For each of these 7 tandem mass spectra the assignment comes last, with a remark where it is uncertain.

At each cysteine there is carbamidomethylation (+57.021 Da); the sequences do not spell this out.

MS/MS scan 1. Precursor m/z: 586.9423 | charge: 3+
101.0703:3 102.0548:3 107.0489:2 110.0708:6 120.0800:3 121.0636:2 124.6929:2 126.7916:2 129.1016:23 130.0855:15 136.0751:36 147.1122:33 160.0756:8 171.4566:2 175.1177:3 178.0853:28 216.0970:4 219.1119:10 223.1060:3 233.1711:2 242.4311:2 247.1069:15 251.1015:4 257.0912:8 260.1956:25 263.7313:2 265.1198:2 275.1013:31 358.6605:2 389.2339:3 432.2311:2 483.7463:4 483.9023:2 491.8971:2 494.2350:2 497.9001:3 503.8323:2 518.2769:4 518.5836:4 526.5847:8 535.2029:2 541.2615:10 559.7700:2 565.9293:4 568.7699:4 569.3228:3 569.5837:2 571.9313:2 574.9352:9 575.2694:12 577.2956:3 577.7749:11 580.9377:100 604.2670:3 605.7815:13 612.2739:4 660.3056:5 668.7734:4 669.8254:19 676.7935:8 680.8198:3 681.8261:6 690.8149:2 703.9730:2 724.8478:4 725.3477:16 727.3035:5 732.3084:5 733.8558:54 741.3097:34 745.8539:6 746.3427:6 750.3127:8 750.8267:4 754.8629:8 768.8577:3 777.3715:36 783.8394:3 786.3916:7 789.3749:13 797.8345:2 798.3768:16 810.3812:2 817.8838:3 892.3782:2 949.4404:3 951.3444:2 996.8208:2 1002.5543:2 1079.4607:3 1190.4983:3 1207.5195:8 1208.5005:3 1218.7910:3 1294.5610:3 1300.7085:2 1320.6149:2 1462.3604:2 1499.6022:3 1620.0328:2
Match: [+42.0106]-YSQKEDRYEEEIK (almost certain, 99%)
Theoretical neutral mass: 1757.8108 Da
Mass error: -3.3 ppm
Explained intensity: 65%
Order not shown by the fragments: Y8-E9
Ions assigned: 147.1122 is y1, 260.1956 is y2, 389.2339 is y3, 518.2769 is y4, 810.3812 is y6, 483.7463 is y7²⁺, 541.2615 is y8²⁺, 605.7815 is y9²⁺, 669.8254 is y10²⁺, 733.8558 is y11²⁺, 777.3715 is y12²⁺, 518.5836 is y12³⁺, 949.4404 is b7, 1499.6022 is b11, 750.3127 is b11²⁺, 129.1016 is y1-H2O, 130.0855 is y1-NH3, 1320.6149 is y10-H2O, 724.8478 is y11-H2O²⁺, 725.3477 is y11-NH3²⁺, 768.8577 is y12-NH3²⁺, 275.1013 is b2-H2O, 660.3056 is b5-H2O, 612.2739 is b9-H2O²⁺, 676.7935 is b10-H2O²⁺, 741.3097 is b11-H2O²⁺, 178.0853 is a1, 265.1198 is a2, 580.9377 is precursor-H2O³⁺, 216.0970 is int SQ, 101.0703 is imm(Q), 102.0548 is imm(E), 136.0751 is imm(Y)

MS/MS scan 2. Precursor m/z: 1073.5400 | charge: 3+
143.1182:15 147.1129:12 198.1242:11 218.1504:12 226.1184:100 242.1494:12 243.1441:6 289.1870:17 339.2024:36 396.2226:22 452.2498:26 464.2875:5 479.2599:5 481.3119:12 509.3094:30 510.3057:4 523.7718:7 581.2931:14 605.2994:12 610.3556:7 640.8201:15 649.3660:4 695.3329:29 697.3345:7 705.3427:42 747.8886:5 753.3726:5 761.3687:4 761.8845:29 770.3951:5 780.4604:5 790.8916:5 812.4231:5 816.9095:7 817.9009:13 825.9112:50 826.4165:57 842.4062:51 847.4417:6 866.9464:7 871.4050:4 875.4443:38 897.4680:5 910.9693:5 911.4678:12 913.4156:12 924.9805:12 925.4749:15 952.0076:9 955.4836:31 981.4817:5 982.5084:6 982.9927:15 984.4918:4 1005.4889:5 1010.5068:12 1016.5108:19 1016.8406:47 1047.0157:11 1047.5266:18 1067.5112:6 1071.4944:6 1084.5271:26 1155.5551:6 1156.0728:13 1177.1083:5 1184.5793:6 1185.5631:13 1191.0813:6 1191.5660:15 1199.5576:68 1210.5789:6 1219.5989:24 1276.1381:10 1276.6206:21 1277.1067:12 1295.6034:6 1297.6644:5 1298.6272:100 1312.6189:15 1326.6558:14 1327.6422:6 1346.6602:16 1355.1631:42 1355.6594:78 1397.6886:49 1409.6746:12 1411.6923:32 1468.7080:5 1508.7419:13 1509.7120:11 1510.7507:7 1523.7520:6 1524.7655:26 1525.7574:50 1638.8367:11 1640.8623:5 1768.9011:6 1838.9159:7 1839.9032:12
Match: GLPQLGTLGAGNHYAEIQVVDEIFNEYAAK selected as M+1 (about even, 60%) or GLPQLGTLGAGN[+0.9840]HYAEIQVVDEIFNEYAAK (less likely, 25%)
Ions assigned (best match): 147.1129 is y1, 218.1504 is y2, 289.1870 is y3, 452.2498 is y4, 581.2931 is y5, 695.3329 is y6, 842.4062 is y7, 955.4836 is y8, 1084.5271 is y9, 1199.5576 is y10, 1298.6272 is y11, 1397.6886 is y12, 1525.7574 is y13, 1638.8367 is y14, 1838.9159 is y16, 1155.5551 is y20²⁺, 1191.0813 is y21²⁺, 1219.5989 is y22²⁺, 1276.1381 is y23²⁺, 1326.6558 is y24²⁺, 1355.1631 is y25²⁺, 1411.6923 is y26²⁺, 1016.5108 is y28³⁺, 396.2226 is b4, 509.3094 is b5, 780.4604 is b8, 910.9693 is b18²⁺, 1067.5112 is y9-NH3, 640.8201 is y11-H2O²⁺, 1508.7419 is y13-NH3, 875.4443 is y15-H2O²⁺, 1210.5789 is y22-H2O²⁺, 1346.6602 is y25-NH3²⁺, 649.3660 is b7-H2O, 143.1182 is a2, 481.3119 is a5, 198.1242 is int PQ-CO, 226.1184 is int PQ, 242.1494 is int QL, 339.2024 is int LPQ, 610.3556 is int PQLGTL, 911.4678 is b18²⁺ M+1, 1016.8406 is y28³⁺ M+1, 1355.6594 is y25²⁺ M+1

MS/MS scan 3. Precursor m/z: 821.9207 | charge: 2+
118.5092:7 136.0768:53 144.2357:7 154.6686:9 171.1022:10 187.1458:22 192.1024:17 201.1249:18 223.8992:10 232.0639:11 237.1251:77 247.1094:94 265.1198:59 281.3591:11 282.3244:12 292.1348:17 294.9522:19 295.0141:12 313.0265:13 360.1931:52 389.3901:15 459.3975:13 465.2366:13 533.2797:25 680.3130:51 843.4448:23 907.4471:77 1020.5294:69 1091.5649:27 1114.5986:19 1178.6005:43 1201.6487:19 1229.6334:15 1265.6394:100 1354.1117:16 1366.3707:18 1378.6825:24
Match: YTISSALNLMQ[+0.9840]ICK (highly likely, 95%)
Theoretical neutral mass: 1641.8106 Da
Mass error: +9.9 ppm
Explained intensity: 67%
Order not shown by the fragments: Y1-T2, N8-L9, M10-K14
Ions assigned: 680.3130 is y5, 907.4471 is y7, 1020.5294 is y8, 1091.5649 is y9, 1178.6005 is y10, 1265.6394 is y11, 265.1198 is b2, 465.2366 is b4, 247.1094 is b2-H2O, 360.1931 is b3-H2O, 237.1251 is a2, 201.1249 is int IS, 136.0768 is imm(Y)

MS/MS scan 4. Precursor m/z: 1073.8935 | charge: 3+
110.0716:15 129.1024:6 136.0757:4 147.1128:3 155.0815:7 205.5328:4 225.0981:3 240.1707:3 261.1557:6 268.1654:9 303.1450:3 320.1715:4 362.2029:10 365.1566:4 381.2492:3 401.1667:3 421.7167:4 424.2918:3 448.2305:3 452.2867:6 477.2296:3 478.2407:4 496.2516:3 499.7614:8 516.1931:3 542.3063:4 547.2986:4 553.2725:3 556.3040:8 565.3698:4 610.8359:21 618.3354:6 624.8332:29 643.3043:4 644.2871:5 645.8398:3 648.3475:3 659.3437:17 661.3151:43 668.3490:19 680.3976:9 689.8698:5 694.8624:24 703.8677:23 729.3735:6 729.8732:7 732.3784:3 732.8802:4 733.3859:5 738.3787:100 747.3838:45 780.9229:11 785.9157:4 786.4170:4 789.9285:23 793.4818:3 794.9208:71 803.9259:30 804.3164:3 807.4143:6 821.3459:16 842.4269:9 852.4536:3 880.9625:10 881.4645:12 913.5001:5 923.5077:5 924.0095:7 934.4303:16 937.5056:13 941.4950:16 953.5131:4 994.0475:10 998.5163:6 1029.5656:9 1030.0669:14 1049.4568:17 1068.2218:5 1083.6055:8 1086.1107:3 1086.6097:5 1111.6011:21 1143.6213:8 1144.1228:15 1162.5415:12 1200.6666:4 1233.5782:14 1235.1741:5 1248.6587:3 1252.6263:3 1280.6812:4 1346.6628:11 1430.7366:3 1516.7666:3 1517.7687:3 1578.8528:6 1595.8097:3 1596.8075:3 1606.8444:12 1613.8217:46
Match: YRQVASHVGLHSASIPGILALDLCPSDTNK (almost certain, 99%)
Theoretical neutral mass: 3218.6506 Da
Mass error: +2.5 ppm
Explained intensity: 83%
Order not shown by the fragments: Y1-R2, S6-H7, P25-S26
Ions assigned: 147.1128 is y1, 261.1557 is y2, 362.2029 is y3, 477.2296 is y4, 661.3151 is y6, 821.3459 is y7, 934.4303 is y8, 1049.4568 is y9, 1162.5415 is y10, 1233.5782 is y11, 1346.6628 is y12, 1516.7666 is y14, 1613.8217 is y15, 807.4143 is y15²⁺, 320.1715 is b2, 448.2305 is b3, 547.2986 is b4, 618.3354 is b5, 842.4269 is b7, 421.7167 is b7²⁺, 941.4950 is b8, 998.5163 is b9, 499.7614 is b9²⁺, 1111.6011 is b10, 556.3040 is b10²⁺, 1248.6587 is b11, 624.8332 is b11²⁺, 668.3490 is b12²⁺, 703.8677 is b13²⁺, 747.3838 is b14²⁺, 1606.8444 is b15, 803.9259 is b15²⁺, 852.4536 is b16²⁺, 880.9625 is b17²⁺, 937.5056 is b18²⁺, 994.0475 is b19²⁺, 1029.5656 is b20²⁺, 1086.1107 is b21²⁺, 1143.6213 is b22²⁺, 129.1024 is y1-H2O, 643.3043 is y6-H2O, 644.2871 is y6-NH3, 804.3164 is y7-NH3, 1595.8097 is y15-H2O, 1596.8075 is y15-NH3, 303.1450 is b2-NH3, 659.3437 is b12-H2O²⁺, 694.8624 is b13-H2O²⁺, 738.3787 is b14-H2O²⁺, 794.9208 is b15-H2O²⁺, 913.5001 is a8, 1083.6055 is a10, 1578.8528 is a15, 1068.2218 is precursor-NH3³⁺, 155.0815 is int PG, 225.0981 is int SH, 268.1654 is int IPG, 381.2492 is int IPGI, 401.1667 is int PSDT, 452.2867 is int PGILA, 565.3698 is int PGILAL, 110.0716 is imm(H), 136.0757 is imm(Y), 881.4645 is b17²⁺ M+1, 1030.0669 is b20²⁺ M+1, 1086.6097 is b21²⁺ M+1, 1144.1228 is b22²⁺ M+1, 1517.7687 is y14 M+1

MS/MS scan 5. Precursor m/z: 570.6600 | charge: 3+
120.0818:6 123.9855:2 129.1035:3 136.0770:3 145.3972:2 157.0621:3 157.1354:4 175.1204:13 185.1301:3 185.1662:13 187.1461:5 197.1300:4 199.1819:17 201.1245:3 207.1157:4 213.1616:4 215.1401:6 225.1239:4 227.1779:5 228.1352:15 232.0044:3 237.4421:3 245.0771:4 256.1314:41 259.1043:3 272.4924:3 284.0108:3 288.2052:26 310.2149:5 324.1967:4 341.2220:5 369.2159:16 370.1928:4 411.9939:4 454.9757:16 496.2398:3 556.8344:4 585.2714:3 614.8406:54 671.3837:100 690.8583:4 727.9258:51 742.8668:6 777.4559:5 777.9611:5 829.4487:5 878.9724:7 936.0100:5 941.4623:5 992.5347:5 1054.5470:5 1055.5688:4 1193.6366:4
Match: [+42.0106]-NVIISSAAERPLEIR (highly likely, 90%)
Theoretical neutral mass: 1708.9472 Da
Mass error: +6.4 ppm
Explained intensity: 70%
Order not shown by the fragments: S5-E13
Ions assigned: 175.1204 is y1, 288.2052 is y2, 614.8406 is y11²⁺, 671.3837 is y12²⁺, 727.9258 is y13²⁺, 777.4559 is y14²⁺, 157.0621 is b1, 256.1314 is b2, 369.2159 is b3, 228.1352 is a2, 341.2220 is a3, 185.1662 is int VI-CO, 199.1819 is int II-CO, 201.1245 is int IS, 213.1616 is int VI, 227.1779 is int II, 777.9611 is y14²⁺ M+1

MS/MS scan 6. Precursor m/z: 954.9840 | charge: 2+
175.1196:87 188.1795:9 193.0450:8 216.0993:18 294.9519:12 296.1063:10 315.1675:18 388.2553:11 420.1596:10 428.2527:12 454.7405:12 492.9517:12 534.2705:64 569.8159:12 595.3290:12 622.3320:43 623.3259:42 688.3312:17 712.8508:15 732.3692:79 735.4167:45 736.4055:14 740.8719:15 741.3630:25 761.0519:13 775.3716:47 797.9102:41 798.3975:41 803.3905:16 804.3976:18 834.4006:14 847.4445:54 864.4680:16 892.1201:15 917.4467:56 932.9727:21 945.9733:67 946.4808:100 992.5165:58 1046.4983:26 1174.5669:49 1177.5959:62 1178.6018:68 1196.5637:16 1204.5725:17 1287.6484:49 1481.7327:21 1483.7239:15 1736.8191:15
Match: TNVLGHLQQ[+0.9840]GGAPTPFDR (highly likely, 90%) or TNVLGHLQ[+0.9840]QGGAPTPFDR (less likely, 10%)
These differ only in where the modification sits.
Theoretical neutral mass: 1907.9490 Da
Mass error: +2.3 ppm
Explained intensity: 70%
Order not shown by the fragments: T1-N2, G10-A12, P13-T14, P15-D17
Ions assigned (best match): 175.1196 is y1, 534.2705 is y4, 732.3692 is y6, 917.4467 is y9, 1046.4983 is y10, 1174.5669 is y11, 1287.6484 is y12, 712.8508 is y13²⁺, 1481.7327 is y14, 741.3630 is y14²⁺, 797.9102 is y15²⁺, 847.4445 is y16²⁺, 216.0993 is b2, 315.1675 is b3, 428.2527 is b4, 622.3320 is b6, 735.4167 is b7, 992.5165 is b9, 1177.5959 is b12, 945.9733 is precursor-H2O²⁺, 946.4808 is precursor-NH3²⁺, 1178.6018 is b12 M+1

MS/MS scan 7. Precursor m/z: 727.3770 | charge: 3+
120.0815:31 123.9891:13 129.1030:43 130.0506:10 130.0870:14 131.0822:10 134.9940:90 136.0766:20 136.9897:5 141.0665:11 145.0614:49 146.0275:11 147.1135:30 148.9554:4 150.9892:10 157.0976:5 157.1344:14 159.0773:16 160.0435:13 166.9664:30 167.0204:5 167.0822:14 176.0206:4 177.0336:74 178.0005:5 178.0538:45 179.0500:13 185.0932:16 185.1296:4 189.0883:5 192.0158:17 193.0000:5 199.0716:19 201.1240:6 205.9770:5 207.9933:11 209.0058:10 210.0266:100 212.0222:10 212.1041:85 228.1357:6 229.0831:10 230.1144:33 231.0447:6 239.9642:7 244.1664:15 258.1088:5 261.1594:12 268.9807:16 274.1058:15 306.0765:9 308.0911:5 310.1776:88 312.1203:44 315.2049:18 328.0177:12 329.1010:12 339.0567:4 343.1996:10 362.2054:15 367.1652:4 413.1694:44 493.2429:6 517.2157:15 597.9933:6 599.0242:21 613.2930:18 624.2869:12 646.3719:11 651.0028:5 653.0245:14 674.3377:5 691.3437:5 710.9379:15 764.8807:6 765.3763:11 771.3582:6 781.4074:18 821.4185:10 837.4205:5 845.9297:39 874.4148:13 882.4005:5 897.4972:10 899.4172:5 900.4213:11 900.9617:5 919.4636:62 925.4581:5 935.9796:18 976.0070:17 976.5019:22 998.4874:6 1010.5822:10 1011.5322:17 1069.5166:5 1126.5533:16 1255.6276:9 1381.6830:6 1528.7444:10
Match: ASALFETIRHEAQLSTDYK (almost certain, 99%)
Theoretical neutral mass: 2179.0909 Da
Mass error: +8.4 ppm
Explained intensity: 37%
Order not shown by the fragments: A1-S2, T7-I8, R9-E11, A12-L14, S15-D17
Ions assigned: 147.1135 is y1, 310.1776 is y2, 613.2930 is y5, 925.4581 is y8, 674.3377 is y11²⁺, 781.4074 is y13²⁺, 845.9297 is y14²⁺, 919.4636 is y15²⁺, 976.0070 is y16²⁺, 651.0028 is y16³⁺, 1011.5322 is y17²⁺, 159.0773 is b2, 230.1144 is b3, 343.1996 is b4, 935.9796 is b17²⁺, 129.1030 is y1-H2O, 130.0870 is y1-NH3, 837.4205 is y14-NH3²⁺, 141.0665 is b2-H2O, 212.1041 is b3-H2O, 131.0822 is a2, 315.2049 is a4, 120.0815 is imm(F), 136.0766 is imm(Y), 976.5019 is y16²⁺ M+1

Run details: Organism(s): Homo sapiens. Proteolysis was carried out with trypsin. Fragmentation = HCD.